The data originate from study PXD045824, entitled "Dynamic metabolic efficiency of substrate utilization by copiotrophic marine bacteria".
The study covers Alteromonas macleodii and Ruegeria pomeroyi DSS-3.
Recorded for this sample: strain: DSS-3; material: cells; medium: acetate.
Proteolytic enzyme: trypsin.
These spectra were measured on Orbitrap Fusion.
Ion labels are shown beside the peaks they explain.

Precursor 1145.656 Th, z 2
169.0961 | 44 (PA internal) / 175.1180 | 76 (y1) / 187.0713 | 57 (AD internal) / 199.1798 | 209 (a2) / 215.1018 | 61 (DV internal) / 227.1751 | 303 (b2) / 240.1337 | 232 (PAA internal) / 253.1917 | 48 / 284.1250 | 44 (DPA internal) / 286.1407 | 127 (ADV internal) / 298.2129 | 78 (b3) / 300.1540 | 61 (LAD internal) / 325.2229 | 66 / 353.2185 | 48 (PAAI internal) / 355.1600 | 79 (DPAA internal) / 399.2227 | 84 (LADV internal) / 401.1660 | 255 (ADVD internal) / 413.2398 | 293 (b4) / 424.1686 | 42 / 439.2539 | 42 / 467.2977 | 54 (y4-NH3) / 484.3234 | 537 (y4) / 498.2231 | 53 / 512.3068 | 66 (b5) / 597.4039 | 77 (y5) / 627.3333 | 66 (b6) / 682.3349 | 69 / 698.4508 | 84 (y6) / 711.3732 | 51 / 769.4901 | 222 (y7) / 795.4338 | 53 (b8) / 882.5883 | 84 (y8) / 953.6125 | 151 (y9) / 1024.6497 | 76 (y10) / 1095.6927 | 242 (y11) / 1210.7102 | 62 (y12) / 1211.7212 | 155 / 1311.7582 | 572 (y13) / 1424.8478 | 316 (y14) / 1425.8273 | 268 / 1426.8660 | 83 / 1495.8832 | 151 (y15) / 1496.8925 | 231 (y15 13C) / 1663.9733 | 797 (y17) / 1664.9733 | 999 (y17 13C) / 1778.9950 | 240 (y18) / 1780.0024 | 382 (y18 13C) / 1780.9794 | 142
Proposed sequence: LLADVDPAAITDAAALATLPVLR
How sure: almost certain, 99%
Elemental formula: C103H176N26O32
Monoisotopic mass: 2289.2944 Da
From protein: Phenylacetate-CoA ligase, putative (SPO3289, Q5LNC3)
Species: Ruegeria pomeroyi
Measured neutral mass: 2289.297 Da